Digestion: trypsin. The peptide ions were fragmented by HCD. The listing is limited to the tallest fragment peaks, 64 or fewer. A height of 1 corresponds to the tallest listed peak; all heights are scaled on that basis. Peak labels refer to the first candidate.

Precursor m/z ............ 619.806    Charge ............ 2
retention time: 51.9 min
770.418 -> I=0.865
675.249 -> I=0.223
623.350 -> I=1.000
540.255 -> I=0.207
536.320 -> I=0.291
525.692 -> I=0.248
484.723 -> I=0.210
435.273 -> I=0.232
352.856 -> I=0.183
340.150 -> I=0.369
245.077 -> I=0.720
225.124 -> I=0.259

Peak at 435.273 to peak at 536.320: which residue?
It works out to 101.047, which fits threonine (T) (residue mass 101.048).

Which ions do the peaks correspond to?
435.27 y(3), 536.32 y(4), 623.35 y(5), 770.42 y(6), 225.12 b(2), 340.15 b(3), 245.08 internal DE

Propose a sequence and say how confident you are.
(-17.03)-QLDEFSTFIR [99%]